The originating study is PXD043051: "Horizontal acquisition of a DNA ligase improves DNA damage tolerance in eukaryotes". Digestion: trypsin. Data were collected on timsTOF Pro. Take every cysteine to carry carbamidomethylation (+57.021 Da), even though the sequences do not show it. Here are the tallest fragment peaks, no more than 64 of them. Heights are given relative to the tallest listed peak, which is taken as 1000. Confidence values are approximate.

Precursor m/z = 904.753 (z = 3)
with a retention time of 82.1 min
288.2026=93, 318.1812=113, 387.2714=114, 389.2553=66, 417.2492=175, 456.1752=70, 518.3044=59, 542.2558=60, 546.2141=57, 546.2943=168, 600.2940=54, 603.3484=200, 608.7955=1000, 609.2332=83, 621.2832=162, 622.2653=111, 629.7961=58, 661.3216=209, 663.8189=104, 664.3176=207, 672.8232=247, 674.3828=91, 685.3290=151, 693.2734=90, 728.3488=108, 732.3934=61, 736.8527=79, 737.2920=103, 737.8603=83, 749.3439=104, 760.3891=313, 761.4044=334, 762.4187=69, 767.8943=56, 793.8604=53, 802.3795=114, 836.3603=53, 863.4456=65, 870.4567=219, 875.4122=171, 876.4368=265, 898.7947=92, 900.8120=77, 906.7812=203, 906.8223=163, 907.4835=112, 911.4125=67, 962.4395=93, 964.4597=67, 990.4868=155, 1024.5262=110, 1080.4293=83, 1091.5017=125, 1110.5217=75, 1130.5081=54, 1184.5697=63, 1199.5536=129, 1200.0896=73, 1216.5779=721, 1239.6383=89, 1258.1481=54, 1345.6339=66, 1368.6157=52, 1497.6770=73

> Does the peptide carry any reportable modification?
No modification to report.

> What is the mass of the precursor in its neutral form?
First m/z − 1.00728, then × 3: 2711.237 Da.

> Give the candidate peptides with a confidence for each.
AVFVEDVDSFMQQPENDSADTVIR, confident, 99%

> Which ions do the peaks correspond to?
  288.2026 y2
  318.1812 b3
  387.2714 y3
  389.2553 a4
  417.2492 b4
  456.1752 int. PEND
  546.2943 b5
  603.3484 y5
  608.7955 y11 2+
  661.3216 b6
  663.8189 y12-H2O 2+
  664.3176 y12-NH3 2+
  672.8232 y12 2+
  674.3828 y6
  728.3488 y13-NH3 2+
  732.3934 a7
  736.8527 y13 2+
  760.3891 b7
  793.8604 y14-NH3 2+
  802.3795 y14 2+
  875.4122 b8
  876.4368 y8
  962.4395 b9
  990.4868 y9
  1091.5017 b10-H2O
  1199.5536 y11-NH3
  1216.5779 y11
  1368.6157 b12

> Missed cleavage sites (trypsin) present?
No.

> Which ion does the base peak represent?
m/z 608.7955 is y11 2+: the last 11 residues (PENDSADTVIR), charge 2+.

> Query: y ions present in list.
y2, y3, y5, y6, y8, y9, y11, y12, y13 and y14.